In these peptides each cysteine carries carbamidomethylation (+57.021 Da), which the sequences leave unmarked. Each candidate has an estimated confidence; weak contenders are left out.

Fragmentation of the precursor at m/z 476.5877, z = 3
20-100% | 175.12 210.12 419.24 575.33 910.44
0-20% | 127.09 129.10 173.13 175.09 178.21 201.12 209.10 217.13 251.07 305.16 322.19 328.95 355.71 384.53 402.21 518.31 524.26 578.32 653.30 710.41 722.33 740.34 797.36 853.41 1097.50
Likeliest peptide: AMAHLESLGVPFR (confidence 99%)
Mods: none
Elemental formula: C64H102N18O17S
Calculated monoisotopic mass: 1426.7391 Da
Precursor mass error: +1.5 ppm
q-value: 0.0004
Protein match: D-isomer specific 2-hydroxyacid dehydrogenase NAD-binding protein (MSMEI_2469, I7G083)
Species: Mycolicibacterium smegmatis
Precursor neutral mass: 1426.741 Da
Residues whose order the peaks leave open: A1-L5
Annotated peaks: y3 at 419.24 | y5 at 575.33 | y3²⁺ at 210.12 | b9 at 910.44 | y1 at 175.12 | b7 at 740.34 | y2 at 322.19 | y3-NH3 at 402.21 | b6 at 653.30 | b5 at 524.26 | internal AH at 209.10 | b7-H2O at 722.33 | internal SL at 201.12 | internal SL-CO at 173.13 | y4 at 518.31 | y2-NH3 at 305.16 | b8 at 853.41 | a2 at 175.09

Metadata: Source species: Mycolicibacterium smegmatis. Sample details: material: cells; genotype: CarD-FLAG; treatment: anhydrotetracycline induction; dose: 1 ng/mL anhydrotetracycline; time: stationary phase (24 h); medium: Middlebrook 7H9 with 0.2% glycerol and 0.05% Tween 80; extract: anti-FLAG immunoprecipitation eluate. Proteins were subjected to digestion with trypsin. Mass spectrometer Orbitrap Fusion Lumos, fragmentation HCD.